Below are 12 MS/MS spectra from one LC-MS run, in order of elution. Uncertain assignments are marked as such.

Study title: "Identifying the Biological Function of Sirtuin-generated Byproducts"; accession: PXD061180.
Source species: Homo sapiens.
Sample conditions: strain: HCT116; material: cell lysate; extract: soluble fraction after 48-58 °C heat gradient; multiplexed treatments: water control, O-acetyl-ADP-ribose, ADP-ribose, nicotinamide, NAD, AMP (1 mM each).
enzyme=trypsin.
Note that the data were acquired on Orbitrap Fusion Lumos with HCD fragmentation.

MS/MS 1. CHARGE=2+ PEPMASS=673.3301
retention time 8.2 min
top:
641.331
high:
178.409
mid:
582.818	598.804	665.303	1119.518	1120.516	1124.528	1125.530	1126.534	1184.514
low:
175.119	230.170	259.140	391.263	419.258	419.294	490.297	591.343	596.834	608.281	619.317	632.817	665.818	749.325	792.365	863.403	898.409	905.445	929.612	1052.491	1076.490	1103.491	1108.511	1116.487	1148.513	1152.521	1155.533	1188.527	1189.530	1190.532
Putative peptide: (tmtpro)-NATM(ox)C(cam)ATTR (highly likely)
Interpreted peaks:
175.119 y1
259.140 y2-NH3
391.263 a1
419.258 b1
490.297 b2
591.343 b3
608.281 y5
641.331 parent-CH4SO++
792.365 y7-CH4SO
863.403 y8-CH4SO
898.409 b5
905.445 b6-CH4SO
1052.491 b7-H2O

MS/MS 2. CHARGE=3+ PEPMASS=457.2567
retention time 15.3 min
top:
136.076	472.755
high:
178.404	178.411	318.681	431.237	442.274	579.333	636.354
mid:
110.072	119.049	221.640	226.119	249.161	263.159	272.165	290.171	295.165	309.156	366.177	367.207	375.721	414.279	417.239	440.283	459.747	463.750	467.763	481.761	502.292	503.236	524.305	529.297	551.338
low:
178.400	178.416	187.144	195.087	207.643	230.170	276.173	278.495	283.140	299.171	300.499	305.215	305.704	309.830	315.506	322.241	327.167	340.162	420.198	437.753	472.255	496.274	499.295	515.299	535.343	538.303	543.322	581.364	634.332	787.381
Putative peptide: (tmtpro)-HHGPQTLYL (almost certain)
Interpreted peaks:
110.072 imm. H
136.076 imm. Y
195.087 internal HG
221.640 b1++
226.119 internal PQ
283.140 internal GPQ
290.171 b2++
295.165 y2
305.215 whole tag
309.156 internal PQT-H2O
318.681 b3++
327.167 internal PQT
367.207 b4++
414.279 a1
420.198 internal HGPQ
431.237 b5++
442.274 b1
472.755 b6-H2O++
481.761 b6++
529.297 b7-H2O++
538.303 b7++
551.338 a2
579.333 b2
636.354 b3

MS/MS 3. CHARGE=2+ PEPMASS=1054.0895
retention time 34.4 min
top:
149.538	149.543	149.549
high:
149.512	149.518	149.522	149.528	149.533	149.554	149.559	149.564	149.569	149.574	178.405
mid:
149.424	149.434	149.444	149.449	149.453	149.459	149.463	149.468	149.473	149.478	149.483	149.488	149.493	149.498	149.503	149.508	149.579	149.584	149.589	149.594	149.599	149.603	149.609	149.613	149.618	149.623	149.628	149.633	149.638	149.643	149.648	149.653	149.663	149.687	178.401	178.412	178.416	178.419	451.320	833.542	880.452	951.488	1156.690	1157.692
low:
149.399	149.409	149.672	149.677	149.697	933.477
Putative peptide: (tmtpro)-C(cam)SIQSAPPEPATLK(tmtpro) (less likely)
Interpreted peaks:
451.320 y1
833.542 y5
880.452 b5
933.477 b6-H2O
951.488 b6
1156.690 y8
1157.692 y8 isotope

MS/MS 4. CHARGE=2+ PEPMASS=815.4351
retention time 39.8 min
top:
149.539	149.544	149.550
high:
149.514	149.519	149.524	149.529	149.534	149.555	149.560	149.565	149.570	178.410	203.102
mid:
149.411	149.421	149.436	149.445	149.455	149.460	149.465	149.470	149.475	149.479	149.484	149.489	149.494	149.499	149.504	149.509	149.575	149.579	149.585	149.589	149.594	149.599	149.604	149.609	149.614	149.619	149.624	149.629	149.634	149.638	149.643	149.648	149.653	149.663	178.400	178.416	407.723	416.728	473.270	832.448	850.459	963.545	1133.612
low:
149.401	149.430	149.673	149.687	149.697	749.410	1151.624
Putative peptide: (tmtpro)-QQSTTLSTLYPS (about even)
Interpreted peaks:
203.102 y2
749.410 b4
832.448 b5-H2O
850.459 b5
963.545 b6
1133.612 b8-H2O
1151.624 b8

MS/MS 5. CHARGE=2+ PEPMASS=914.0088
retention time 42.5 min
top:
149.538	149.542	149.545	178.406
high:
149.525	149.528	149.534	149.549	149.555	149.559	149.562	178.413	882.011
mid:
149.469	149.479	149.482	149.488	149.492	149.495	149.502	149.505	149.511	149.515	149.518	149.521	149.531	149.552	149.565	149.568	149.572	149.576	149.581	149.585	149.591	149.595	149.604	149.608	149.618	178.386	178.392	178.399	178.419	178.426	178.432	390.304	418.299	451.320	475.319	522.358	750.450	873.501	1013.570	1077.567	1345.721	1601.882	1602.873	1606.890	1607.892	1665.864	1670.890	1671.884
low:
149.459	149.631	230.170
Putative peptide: (tmtpro)-IGLGNM(ox)GNPMAK(tmtpro) (more likely than not)
Interpreted peaks:
390.304 a1
418.299 b1
451.320 y1
475.319 b2
522.358 y2
750.450 y4
882.011 parent-CH4SO++
1013.570 b8-CH4SO
1077.567 b8
1345.721 y11-CH4SO

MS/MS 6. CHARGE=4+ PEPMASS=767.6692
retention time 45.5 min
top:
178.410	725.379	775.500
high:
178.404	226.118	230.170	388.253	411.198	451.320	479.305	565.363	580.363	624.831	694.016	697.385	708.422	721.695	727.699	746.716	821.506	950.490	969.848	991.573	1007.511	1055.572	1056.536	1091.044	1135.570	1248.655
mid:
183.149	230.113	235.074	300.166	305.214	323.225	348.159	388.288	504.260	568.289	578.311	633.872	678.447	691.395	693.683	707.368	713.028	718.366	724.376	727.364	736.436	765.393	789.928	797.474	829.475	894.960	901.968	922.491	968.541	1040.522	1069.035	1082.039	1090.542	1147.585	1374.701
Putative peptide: (tmtpro)-GYK(tmtpro)PPDEGPSEYQTIPLNK(tmtpro), carrying a sodium ion in place of a proton (+21.982 Da) at an undetermined site (about even)
Interpreted peaks:
305.214 whole tag
388.253 y4++
451.320 y1
479.305 b3++
565.363 y2
633.872 b6++
678.447 y3
775.500 y4
1007.511 y15++
1082.039 b14-NH3++
1090.542 b14++
1091.044 b14++ isotope

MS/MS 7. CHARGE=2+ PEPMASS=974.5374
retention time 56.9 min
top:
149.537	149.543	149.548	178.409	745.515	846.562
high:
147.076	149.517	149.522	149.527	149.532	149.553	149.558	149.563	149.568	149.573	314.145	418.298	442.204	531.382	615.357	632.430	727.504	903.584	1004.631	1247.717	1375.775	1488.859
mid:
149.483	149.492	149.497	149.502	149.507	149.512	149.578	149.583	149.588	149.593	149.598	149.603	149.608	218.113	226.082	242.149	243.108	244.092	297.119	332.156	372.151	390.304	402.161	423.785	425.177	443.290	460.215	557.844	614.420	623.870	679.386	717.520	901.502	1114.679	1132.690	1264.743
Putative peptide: (tmtpro)-IITITGTQDQIQNAQ (almost certain)
Interpreted peaks:
147.076 y1
218.113 y2
314.145 y3-H2O
332.156 y3
372.151 internal QDQ
390.304 a1
402.161 internal GTQD
418.298 b1
442.204 y4-H2O
460.215 y4
531.382 b2
614.420 b3-H2O
632.430 b3
717.520 a4
727.504 b4-H2O
745.515 b4
846.562 b5
903.584 b6
1004.631 b7
1114.679 b8-H2O
1132.690 b8
1247.717 b9
1375.775 b10
1488.859 b11

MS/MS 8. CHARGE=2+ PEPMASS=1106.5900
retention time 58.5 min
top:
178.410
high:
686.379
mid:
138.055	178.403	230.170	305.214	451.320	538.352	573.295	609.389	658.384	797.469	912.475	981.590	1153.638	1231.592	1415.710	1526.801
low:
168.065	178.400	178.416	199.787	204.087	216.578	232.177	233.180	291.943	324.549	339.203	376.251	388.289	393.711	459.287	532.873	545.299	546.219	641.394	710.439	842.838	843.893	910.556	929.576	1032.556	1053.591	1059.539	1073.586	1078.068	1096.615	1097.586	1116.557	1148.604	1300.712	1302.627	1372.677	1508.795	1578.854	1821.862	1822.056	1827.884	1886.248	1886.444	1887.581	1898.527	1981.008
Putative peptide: (tmtpro)-N(-nh3)GNLPEFGDAISTASK(tmtpro) (less likely) / (tmtpro)-NGN(-nh3)LPEFGDAISTASK(tmtpro) (less likely)
The site of the modification is ambiguous.
Interpreted peaks, taking the likeliest candidate:
305.214 whole tag
451.320 y1
538.352 y2
545.299 a3
546.219 internal PEFGD
573.295 b3
609.389 y3
658.384 a4
686.379 b4
710.439 y4
797.469 y5
910.556 y6
912.475 b6
981.590 y7
1059.539 b7
1096.615 y8
1097.586 parent-H2O++
1116.557 b8
1153.638 y9
1231.592 b9
1300.712 y10
1302.627 b10
1415.710 b11
1508.795 y12-H2O
1526.801 y12

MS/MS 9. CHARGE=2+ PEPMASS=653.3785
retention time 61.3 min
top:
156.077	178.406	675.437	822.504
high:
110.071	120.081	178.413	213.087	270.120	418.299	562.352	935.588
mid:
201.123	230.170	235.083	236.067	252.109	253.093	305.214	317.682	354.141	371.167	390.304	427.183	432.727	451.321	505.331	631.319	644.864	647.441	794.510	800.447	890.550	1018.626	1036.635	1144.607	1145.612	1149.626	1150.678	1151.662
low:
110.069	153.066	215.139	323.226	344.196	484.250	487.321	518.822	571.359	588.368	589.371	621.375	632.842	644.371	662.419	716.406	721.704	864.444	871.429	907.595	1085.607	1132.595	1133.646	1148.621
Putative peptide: (tmtpro)-ISGIFLTNH (almost certain)
Interpreted peaks:
110.071 imm. H
120.081 imm. F
156.077 y1
215.139 internal LT
252.109 y2-H2O
253.093 y2-NH3
270.120 y2
305.214 whole tag
354.141 y3-NH3
371.167 y3
390.304 a1
418.299 b1
484.250 y4
487.321 b2-H2O
505.331 b2
562.352 b3
631.319 y5
644.371 parent-H2O++
644.864 parent-NH3++
647.441 a4
675.437 b4
794.510 a5
822.504 b5
871.429 y8-NH3
907.595 a6
935.588 b6
1018.626 b7-H2O
1036.635 b7
1133.646 b8-NH3
1150.678 b8

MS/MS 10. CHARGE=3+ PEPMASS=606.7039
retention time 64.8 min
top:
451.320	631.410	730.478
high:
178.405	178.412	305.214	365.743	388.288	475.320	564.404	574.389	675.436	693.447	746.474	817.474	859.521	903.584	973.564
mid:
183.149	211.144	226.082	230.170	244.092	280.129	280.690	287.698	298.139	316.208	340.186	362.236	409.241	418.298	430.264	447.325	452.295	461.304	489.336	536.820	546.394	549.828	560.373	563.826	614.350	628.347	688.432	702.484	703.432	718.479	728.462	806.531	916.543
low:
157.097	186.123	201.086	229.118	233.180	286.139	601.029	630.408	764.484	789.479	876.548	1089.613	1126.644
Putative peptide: no confident match

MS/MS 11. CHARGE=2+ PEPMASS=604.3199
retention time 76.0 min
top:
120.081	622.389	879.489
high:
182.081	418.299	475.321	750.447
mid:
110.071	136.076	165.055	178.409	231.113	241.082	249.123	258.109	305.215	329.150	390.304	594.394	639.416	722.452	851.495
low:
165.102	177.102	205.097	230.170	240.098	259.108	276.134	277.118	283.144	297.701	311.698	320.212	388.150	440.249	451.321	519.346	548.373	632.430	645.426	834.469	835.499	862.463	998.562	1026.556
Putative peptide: (tmtpro)-LGFQEFY (almost certain)
Interpreted peaks:
120.081 imm. F
136.076 imm. Y
177.102 internal GF-CO
182.081 y1
205.097 internal GF
240.098 internal QE-H2O
249.123 internal EF-CO
258.109 internal QE
259.108 internal EF-H2O
276.134 internal FQ
277.118 internal EF
305.215 whole tag
329.150 y2
390.304 a1
418.299 b1
475.321 b2
594.394 a3
622.389 b3
722.452 a4
750.447 b4
851.495 a5
862.463 b5-NH3
879.489 b5
998.562 a6
1026.556 b6

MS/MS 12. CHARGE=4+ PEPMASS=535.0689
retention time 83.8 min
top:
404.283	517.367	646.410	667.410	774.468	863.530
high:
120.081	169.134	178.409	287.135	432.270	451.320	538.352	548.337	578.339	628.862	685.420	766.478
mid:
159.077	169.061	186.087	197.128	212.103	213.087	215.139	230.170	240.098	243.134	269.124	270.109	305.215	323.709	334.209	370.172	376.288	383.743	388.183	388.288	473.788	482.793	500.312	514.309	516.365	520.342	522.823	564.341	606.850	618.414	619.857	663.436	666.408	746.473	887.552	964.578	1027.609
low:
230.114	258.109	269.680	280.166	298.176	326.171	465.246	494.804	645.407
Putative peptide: unassigned